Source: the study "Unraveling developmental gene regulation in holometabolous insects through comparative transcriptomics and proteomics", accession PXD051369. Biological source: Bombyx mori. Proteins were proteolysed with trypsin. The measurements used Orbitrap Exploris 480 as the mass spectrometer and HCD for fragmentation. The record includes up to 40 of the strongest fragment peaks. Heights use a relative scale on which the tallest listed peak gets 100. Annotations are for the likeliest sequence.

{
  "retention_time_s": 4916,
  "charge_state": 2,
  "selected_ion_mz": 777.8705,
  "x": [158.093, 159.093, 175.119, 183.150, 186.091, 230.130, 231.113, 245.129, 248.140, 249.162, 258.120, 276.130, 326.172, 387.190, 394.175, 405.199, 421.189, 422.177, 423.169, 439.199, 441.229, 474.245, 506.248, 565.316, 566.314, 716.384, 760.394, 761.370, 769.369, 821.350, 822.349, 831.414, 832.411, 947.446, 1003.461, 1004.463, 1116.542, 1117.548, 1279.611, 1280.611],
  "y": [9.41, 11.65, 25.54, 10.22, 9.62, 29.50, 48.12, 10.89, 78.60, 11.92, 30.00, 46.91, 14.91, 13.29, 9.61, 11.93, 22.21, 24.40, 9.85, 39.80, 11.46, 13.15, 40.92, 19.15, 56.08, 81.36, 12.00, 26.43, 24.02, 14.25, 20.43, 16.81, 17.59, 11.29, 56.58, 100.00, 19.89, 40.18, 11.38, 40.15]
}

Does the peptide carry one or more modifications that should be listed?
No modifications to list.

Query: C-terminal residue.
The residue is lysine (K).

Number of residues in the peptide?
Peptide length = 13 residues.

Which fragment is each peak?
  405.199 y(3)
  506.248 y(4)
  716.384 y(6)
  831.414 y(7)
  1003.461 y(9)
  1116.542 y(10)
  1279.611 y(11)
  439.199 b(3)
  387.190 y(3)-H2O
  421.189 b(3)-H2O
  821.350 b(7)-H2O
  248.140 a(2)
  326.172 int. DPI
  832.411 y(7) isotope

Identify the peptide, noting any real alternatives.
QFYIGDDPITEEK
Probability correct: 0.99
Other candidates: none close

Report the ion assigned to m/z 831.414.
Peak m/z 831.414 -> y(7): the last 7 residues (DPITEEK), charge 1+.